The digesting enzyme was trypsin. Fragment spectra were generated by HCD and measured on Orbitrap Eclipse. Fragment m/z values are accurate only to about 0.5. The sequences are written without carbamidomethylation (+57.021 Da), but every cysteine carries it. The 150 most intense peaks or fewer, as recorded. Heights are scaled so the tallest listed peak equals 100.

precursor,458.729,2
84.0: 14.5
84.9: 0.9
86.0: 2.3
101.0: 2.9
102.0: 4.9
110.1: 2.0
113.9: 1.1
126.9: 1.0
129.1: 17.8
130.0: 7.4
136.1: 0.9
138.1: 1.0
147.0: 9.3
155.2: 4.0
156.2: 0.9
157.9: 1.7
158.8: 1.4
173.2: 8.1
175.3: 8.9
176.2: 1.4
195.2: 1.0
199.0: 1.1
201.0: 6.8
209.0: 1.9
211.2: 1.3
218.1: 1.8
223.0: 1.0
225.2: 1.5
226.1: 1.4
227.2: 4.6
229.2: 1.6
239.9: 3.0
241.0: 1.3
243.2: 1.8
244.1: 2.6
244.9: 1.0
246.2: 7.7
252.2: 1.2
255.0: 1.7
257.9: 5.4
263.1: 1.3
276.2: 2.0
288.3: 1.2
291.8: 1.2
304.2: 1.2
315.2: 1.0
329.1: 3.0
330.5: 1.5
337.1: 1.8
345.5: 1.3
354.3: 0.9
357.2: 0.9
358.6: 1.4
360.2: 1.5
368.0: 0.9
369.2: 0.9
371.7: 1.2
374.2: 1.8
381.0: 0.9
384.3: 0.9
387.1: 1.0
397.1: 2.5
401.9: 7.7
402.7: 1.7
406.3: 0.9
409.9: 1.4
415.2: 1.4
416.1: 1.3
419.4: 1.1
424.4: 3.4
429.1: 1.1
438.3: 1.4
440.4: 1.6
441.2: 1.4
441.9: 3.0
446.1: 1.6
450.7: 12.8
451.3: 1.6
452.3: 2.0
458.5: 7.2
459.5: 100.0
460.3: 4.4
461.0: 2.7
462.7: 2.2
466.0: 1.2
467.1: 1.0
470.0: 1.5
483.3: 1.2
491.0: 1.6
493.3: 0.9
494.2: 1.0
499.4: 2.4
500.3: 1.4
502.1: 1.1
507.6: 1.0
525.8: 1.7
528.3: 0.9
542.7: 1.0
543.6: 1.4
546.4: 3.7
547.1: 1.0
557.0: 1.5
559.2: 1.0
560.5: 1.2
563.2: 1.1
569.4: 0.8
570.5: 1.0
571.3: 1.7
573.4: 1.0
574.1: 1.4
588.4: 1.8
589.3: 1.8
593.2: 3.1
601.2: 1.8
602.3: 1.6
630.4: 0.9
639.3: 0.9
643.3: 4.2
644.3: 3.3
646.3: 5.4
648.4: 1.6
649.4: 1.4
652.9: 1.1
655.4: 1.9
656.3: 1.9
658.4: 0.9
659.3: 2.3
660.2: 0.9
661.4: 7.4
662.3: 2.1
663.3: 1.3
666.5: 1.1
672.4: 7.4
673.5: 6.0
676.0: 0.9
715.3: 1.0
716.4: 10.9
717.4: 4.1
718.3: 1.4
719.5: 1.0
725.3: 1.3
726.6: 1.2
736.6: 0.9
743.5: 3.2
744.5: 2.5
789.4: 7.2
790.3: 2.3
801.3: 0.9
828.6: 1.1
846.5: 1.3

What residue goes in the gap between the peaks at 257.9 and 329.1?
The observed gap, 71.2, agrees with the residue mass of alanine (A), 71.0.

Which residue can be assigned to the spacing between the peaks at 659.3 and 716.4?
Measured gap 57.1 versus residue mass 57.0: a match to glycine (G).

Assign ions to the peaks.
147.0 (y1 +K), 218.1 (y2 +A), 588.4 (y5 +QNQ), 659.3 (y6 +A), 716.4 (y7 +G), 201.0 (b2 +AE), 257.9 (b3 +G), 329.1 (b4 +A), 129.1 (y1-H2O), 239.9 (b3-H2O), 173.2 (a2), 660.2 (y6 isotope), 717.4 (y7 isotope)

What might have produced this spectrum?
AEGAQNQAK
ID confidence: fairly high

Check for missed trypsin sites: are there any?
Zero.